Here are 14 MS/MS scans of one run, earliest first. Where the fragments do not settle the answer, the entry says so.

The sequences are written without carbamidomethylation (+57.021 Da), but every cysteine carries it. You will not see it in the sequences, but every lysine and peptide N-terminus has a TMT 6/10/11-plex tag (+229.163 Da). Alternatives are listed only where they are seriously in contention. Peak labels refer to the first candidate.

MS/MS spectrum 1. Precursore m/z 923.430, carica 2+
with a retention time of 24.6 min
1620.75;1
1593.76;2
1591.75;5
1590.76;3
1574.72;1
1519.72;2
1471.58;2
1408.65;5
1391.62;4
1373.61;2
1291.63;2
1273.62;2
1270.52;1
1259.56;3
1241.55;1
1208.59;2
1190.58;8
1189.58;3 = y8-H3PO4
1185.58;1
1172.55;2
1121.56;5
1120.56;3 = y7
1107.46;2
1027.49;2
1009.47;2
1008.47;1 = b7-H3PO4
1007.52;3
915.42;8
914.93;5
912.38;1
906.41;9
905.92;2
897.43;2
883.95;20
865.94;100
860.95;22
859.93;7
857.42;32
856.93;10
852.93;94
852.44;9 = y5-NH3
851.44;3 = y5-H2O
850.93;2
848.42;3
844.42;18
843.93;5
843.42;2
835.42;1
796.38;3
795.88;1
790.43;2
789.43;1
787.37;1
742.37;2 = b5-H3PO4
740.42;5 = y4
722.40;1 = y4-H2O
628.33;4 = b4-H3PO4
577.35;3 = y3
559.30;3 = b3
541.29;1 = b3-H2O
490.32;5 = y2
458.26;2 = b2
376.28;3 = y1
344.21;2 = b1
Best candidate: NNTS(ph)NHEYSNK
Confidence: good
Elemental formula: C68[13C]8H119N20[15N]2O29P
Calculated monoisotopic mass: 1844.8460 Da
Share of listed intensity explained: 11%
Source protein: FHA domain protein, putative (PF3D7_0909700, Q8I355)
Organism: Plasmodium falciparum
Order not fixed by the main ion series: N5-E7

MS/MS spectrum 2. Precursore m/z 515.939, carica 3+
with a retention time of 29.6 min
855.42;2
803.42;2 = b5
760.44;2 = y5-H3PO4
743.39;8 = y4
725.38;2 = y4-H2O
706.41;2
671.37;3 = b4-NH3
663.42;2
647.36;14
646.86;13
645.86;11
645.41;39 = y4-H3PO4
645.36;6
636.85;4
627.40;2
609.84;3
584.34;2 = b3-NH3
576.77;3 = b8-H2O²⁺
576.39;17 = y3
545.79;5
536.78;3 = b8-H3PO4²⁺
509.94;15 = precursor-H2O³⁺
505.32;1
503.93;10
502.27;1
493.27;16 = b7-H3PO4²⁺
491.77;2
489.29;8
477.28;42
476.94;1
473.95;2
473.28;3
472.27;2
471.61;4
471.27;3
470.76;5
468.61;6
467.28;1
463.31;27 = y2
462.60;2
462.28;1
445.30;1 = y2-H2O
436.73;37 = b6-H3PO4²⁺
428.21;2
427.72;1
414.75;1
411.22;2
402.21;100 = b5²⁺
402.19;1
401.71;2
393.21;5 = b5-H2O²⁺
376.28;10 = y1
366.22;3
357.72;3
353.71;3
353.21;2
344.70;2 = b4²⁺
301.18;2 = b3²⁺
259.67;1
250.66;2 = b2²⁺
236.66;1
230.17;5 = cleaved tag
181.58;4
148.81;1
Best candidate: RNTSDS(ph)LSK
Confidence: firm
Elemental formula: C55[13C]8H111N16[15N]2O24P
Calculated monoisotopic mass: 1544.7965 Da
Share of listed intensity explained: 62%
Source protein: histone acetyltransferase (PF3D7_0416400, C0H4A7)
Organism: Plasmodium falciparum
Order not fixed by the main ion series: R1-N2

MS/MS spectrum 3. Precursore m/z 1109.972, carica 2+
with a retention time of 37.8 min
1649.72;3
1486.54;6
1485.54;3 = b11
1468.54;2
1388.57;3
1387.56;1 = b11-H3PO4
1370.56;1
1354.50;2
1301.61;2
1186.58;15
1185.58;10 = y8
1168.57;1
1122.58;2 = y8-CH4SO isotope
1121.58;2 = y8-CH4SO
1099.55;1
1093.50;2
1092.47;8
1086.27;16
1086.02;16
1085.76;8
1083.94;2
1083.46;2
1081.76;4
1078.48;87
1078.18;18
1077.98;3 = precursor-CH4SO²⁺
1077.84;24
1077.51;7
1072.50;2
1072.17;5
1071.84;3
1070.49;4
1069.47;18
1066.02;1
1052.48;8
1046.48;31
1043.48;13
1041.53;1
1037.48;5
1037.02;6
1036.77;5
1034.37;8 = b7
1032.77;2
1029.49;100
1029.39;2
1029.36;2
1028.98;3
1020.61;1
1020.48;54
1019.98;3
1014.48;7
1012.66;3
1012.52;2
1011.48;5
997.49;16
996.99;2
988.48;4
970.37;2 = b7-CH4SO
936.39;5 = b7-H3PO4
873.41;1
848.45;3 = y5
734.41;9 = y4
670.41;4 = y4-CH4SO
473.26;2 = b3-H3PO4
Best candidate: S(ph)SSNSM(ox)DSSYNPNM(ox)K
Confidence: speculative
Alternative assignments: SSS(ph)NSM(ox)DSSYNPNM(ox)K - speculative; SSSNS(ph)M(ox)DSSYNPNM(ox)K - speculative; SS(ph)SNSM(ox)DSSYNPNM(ox)K - speculative
Source protein: AP2 domain transcription factor AP2Tel (PF3D7_0622900, C6KT65)
Organism: Plasmodium falciparum

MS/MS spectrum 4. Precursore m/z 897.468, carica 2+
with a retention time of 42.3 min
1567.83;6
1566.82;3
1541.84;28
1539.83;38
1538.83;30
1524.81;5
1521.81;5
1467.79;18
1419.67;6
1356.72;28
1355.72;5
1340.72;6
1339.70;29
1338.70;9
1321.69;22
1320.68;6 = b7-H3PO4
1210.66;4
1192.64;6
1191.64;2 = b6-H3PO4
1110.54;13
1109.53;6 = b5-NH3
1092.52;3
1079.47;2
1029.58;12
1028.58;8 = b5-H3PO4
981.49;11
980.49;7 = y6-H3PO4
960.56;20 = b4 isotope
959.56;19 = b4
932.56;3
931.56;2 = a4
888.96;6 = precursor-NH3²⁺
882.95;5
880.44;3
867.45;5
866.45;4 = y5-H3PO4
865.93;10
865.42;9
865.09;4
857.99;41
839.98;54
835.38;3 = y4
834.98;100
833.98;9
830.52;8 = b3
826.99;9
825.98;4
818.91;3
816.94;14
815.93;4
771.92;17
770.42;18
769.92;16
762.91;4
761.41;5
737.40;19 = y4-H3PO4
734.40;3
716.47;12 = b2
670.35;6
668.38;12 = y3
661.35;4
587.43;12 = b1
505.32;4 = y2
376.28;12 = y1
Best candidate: KENES(ph)YEK
Confidence: firm
Elemental formula: C67[13C]12H128N14[15N]3O27P
Calculated monoisotopic mass: 1792.9217 Da
Share of listed intensity explained: 20%
Source protein: 26S proteasome regulatory subunit RPN10, putative (PF3D7_0807800, Q8IAR6)
Organism: Plasmodium falciparum
Order not fixed by the main ion series: none

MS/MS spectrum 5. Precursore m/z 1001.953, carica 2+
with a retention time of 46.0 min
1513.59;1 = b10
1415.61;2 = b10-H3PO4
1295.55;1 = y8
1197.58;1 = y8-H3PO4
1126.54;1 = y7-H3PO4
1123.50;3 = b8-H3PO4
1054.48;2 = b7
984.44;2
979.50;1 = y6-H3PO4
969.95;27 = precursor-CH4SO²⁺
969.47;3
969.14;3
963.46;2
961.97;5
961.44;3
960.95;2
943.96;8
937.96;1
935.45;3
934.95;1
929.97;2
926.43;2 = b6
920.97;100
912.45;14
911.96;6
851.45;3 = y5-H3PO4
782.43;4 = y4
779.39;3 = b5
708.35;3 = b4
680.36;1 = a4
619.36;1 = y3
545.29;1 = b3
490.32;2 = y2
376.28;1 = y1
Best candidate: SNNYAM(ox)QS(ph)YENK
Confidence: good
Elemental formula: C76[13C]8H130N19[15N]2O31PS
Calculated monoisotopic mass: 2001.8909 Da
Share of listed intensity explained: 28%
Source protein: RNA-binding protein, putative (PF3D7_0603100, C6KSN1)
Organism: Plasmodium falciparum
Order not fixed by the main ion series: S1-N3

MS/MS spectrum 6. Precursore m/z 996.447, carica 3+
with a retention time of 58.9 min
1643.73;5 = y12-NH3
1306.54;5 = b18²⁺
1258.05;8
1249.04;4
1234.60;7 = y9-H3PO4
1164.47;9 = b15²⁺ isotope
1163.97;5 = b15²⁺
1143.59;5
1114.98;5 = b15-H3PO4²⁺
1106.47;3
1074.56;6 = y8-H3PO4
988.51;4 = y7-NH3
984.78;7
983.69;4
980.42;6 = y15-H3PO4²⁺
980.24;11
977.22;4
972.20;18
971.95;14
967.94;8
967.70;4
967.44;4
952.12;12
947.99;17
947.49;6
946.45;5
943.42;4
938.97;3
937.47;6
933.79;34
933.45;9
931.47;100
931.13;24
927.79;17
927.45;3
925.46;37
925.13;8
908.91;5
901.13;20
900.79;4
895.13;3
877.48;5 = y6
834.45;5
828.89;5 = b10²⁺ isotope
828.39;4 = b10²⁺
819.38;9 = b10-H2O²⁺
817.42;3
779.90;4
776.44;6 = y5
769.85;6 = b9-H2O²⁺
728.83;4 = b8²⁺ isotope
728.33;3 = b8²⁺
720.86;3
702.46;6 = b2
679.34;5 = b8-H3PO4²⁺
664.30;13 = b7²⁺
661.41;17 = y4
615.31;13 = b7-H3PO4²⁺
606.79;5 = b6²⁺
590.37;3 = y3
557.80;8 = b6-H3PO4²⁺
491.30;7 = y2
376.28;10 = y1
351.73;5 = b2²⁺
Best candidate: KDNNS(ph)DDQTVCS(ph)QTDAVDK
Confidence: tentative
Alternative assignments: KDNNS(ph)DDQT(ph)VCSQTDAVDK - tentative
Source protein: DEK-C domain-containing protein (PF3D7_1417700, Q8ILR8)
Organism: Plasmodium falciparum

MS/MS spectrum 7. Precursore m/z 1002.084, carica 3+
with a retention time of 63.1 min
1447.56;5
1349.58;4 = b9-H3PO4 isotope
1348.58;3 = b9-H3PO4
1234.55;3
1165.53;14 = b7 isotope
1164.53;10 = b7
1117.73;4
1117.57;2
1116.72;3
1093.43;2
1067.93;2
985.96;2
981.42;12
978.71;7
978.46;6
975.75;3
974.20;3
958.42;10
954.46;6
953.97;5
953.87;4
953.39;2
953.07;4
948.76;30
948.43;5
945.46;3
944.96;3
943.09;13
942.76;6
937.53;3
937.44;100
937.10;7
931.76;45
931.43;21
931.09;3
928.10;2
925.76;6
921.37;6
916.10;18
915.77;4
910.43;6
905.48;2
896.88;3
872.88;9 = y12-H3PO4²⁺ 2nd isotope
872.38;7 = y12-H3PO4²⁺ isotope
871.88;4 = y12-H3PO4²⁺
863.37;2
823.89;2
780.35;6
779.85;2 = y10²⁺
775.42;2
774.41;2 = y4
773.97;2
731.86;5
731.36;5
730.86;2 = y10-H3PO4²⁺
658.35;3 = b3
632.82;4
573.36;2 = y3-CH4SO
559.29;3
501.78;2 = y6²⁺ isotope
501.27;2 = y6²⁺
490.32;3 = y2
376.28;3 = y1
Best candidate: YQHYNNDS(ph)DNT(ph)FDLNHM(ox)NK
Confidence: good
Elemental formula: C116[13C]8H182N32[15N]2O47P2S
Calculated monoisotopic mass: 3003.2302 Da
Share of listed intensity explained: 15%
Source protein: Uncharacterized protein (PF3D7_1138700, Q8IHX8)
Organism: Plasmodium falciparum
Order not fixed by the main ion series: Y1-H3, Y4-D7, S8-D9, N10-D13, L14-N15, H16-M17

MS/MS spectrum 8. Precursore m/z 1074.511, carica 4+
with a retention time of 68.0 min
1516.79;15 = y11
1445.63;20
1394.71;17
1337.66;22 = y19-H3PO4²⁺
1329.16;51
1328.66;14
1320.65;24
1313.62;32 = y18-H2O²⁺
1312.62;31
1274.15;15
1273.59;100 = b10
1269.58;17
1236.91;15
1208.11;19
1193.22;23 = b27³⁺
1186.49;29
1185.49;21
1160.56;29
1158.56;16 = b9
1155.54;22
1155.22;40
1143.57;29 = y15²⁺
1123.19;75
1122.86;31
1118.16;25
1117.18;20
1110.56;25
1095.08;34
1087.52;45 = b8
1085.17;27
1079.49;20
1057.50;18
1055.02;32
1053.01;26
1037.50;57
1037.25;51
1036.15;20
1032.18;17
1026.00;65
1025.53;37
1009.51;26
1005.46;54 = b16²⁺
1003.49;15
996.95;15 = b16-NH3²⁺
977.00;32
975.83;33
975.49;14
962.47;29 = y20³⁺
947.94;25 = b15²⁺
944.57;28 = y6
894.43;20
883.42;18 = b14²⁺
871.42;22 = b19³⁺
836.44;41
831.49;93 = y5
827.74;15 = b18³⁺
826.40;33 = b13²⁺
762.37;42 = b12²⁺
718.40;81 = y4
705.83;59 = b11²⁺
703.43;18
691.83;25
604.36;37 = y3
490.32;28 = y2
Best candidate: LNENTGNDADHIQNEDNKMS(ph)SQNNEIINNNK
Confidence: fair
Alternative assignments: LNENTGNDADHIQNEDNKMSS(ph)QNNEIINNNK - speculative
Source protein: Ubiquitin-like protein, putative (PF3D7_0922100, Q8I2T2)
Organism: Plasmodium falciparum
Probable second peptide in the scan: TNIYDSDYEDVNNK/2 at m/z 1074.53, with y4 703.43, b5 836.44, y7 1110.56, y9 1312.62, b10 1445.63

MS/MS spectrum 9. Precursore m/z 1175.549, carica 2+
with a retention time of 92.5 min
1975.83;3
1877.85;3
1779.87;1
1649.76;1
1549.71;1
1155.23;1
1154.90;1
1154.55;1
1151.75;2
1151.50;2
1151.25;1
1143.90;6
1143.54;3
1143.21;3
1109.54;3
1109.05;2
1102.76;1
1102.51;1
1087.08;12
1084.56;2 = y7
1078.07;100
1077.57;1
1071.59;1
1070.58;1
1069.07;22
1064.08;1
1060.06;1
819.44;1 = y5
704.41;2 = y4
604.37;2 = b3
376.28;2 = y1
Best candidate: NLFS(ph)SQS(ph)IHQDVNDK
Confidence: speculative
Alternative assignments: NLFS(ph)S(ph)QSIHQDVNDK - speculative; NLFSS(ph)QS(ph)IHQDVNDK - speculative
Source protein: Zinc finger protein, putative (PF3D7_0519600, Q8I3R4)
Organism: Plasmodium falciparum

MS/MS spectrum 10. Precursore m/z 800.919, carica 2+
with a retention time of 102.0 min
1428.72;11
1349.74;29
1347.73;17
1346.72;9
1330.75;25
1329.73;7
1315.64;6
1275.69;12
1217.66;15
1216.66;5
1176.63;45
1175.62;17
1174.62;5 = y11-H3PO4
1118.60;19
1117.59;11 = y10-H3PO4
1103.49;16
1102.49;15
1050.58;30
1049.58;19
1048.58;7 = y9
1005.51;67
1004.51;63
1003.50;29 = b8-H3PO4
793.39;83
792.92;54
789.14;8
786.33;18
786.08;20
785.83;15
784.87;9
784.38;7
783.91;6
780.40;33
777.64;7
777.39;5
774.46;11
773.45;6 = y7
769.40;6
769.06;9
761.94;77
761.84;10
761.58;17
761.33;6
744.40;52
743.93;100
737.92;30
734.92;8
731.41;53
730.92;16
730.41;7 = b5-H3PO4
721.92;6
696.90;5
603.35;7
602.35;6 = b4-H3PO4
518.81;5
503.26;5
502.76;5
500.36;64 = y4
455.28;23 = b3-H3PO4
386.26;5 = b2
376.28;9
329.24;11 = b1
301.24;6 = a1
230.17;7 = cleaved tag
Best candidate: VGS(ph)FQGTDIVIR
Confidence: good
Elemental formula: C65[13C]4H115N17[15N]O23P
Calculated monoisotopic mass: 1599.8225 Da
Share of listed intensity explained: 14%
Source protein: Pyruvate kinase (PF3D7_0626800, C6KTA4)
Organism: Plasmodium falciparum
Order not fixed by the main ion series: F4-Q5, G6-D8, I9-R12

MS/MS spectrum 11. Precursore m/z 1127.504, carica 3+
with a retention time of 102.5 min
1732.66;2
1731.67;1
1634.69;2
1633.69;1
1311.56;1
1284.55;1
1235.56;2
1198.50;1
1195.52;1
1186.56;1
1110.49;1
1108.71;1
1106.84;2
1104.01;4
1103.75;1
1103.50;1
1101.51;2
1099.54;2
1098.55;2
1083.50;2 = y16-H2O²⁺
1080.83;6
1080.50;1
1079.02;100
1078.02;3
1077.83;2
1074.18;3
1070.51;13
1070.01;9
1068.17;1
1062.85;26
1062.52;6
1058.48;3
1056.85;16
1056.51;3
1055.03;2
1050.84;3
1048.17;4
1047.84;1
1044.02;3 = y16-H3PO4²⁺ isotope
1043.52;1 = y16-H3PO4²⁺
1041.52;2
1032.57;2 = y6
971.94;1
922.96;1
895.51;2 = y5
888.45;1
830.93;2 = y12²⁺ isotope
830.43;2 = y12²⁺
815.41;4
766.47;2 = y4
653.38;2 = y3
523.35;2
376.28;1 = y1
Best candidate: INENNTS(ph)DIES(ph)DNGEVEVHEIYNK
Confidence: tentative
Alternative assignments: INENNT(ph)SDIES(ph)DNGEVEVHEIYNK - speculative; INENNT(ph)S(ph)DIESDNGEVEVHEIYNK - speculative
Source protein: Lysine decarboxylase-like protein, putative (PF3D7_0413700, Q8I1V0)
Organism: Plasmodium falciparum

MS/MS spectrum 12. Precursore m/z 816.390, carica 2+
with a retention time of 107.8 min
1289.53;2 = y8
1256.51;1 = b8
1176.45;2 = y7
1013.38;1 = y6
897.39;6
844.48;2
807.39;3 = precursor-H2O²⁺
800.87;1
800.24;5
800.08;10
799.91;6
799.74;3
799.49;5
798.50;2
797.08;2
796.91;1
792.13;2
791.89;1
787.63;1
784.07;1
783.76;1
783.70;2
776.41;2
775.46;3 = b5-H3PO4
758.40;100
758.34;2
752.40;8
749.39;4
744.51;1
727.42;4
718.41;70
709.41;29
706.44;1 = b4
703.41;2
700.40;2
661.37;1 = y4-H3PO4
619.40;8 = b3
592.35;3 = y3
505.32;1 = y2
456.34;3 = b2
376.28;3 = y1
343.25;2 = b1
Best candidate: LLYSS(ph)S(ph)SEK
Confidence: good
Elemental formula: C60[13C]8H114N12[15N]2O27P2
Calculated monoisotopic mass: 1630.7662 Da
Share of listed intensity explained: 11%
Source protein: Uncharacterized protein (PF3D7_1114900, Q8IIL3)
Organism: Plasmodium falciparum
Order not fixed by the main ion series: none

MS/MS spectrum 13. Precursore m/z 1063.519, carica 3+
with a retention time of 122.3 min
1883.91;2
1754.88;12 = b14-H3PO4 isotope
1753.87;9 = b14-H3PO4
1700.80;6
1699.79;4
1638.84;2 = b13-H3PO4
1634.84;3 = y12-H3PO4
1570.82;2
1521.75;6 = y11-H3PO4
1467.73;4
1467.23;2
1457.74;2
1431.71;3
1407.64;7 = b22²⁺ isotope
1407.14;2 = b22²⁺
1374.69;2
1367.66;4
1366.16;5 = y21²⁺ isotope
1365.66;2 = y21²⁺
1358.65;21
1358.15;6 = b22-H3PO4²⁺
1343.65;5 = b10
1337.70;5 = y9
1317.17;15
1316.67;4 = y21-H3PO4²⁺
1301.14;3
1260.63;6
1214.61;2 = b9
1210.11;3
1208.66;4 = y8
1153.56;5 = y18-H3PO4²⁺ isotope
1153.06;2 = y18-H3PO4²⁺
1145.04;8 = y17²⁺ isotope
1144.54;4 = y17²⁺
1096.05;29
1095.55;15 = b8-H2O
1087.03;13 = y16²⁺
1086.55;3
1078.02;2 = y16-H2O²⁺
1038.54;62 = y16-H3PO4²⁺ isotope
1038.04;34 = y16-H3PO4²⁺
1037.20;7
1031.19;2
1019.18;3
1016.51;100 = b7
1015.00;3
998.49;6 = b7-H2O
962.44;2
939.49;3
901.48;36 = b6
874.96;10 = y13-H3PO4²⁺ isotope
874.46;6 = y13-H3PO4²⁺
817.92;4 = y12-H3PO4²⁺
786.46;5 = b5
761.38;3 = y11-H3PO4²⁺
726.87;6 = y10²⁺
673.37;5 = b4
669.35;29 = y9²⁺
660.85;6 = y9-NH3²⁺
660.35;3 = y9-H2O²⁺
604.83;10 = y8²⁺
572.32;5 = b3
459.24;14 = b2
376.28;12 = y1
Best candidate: NDLTLDDPTELIS(ph)DEGNNYLRDK
Confidence: firm
Elemental formula: C127[13C]8H217N32[15N]2O52P
Calculated monoisotopic mass: 3187.5328 Da
Share of listed intensity explained: 78%
Source protein: Guanylate cyclase alpha (GCalpha, Q8IHY1)
Organism: Plasmodium falciparum
Order not fixed by the main ion series: N1-D2, P8-T9, L11-S13, G16-D22

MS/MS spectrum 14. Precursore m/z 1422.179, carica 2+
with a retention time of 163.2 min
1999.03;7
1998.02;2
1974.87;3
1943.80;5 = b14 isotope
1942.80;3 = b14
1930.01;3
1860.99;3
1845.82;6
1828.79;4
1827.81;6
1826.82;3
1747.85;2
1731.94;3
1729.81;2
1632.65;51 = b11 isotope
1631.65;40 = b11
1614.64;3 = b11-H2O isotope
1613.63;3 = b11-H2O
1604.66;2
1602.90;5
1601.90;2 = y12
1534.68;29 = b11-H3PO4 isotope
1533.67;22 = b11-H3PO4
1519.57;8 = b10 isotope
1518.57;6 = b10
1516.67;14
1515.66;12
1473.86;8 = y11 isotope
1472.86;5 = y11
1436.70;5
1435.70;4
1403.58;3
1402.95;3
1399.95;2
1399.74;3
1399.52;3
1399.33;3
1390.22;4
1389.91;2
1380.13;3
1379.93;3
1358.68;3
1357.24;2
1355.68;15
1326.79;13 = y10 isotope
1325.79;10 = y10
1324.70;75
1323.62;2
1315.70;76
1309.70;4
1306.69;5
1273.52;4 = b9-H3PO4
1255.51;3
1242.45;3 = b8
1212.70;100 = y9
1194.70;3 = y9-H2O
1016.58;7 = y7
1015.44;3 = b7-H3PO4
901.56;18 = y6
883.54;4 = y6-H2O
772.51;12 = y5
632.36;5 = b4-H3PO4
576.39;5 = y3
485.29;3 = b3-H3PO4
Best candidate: S(ph)VSFSS(ph)EEEFIPVDEPVSLK
Confidence: speculative
Alternative assignments: S(ph)VSFS(ph)SEEEFIPVDEPVSLK - speculative; SVS(ph)FSS(ph)EEEFIPVDEPVSLK - speculative; SVS(ph)FS(ph)SEEEFIPVDEPVSLK - speculative
Source protein: Ribosome quality control complex subunit 2 (PF3D7_1202600, A0A144A0J9)
Organism: Plasmodium falciparum

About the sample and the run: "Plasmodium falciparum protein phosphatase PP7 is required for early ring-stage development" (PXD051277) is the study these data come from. Species sampled: Plasmodium falciparum 3D7. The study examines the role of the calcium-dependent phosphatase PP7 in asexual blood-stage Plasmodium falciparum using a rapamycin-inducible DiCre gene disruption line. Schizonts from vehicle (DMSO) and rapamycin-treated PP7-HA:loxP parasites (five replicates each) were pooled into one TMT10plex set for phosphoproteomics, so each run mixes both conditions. Experimental condition: strain: 3D7 DiCre PP7-HA:loxP; material: schizonts (saponin-lysed parasite pellet); medium: RPMI 1640 with Albumax II in human erythrocytes; extract: SMOAC phosphopeptide enrichment, basic reversed-phase fractionation; tmt channels: vehicle (DMSO) vs rapamycin-induced PP7 disruption, 5 each; fraction: fraction 4. The proteins underwent trypsin digestion. MS/MS on Orbitrap Eclipse, fragmentation by CID.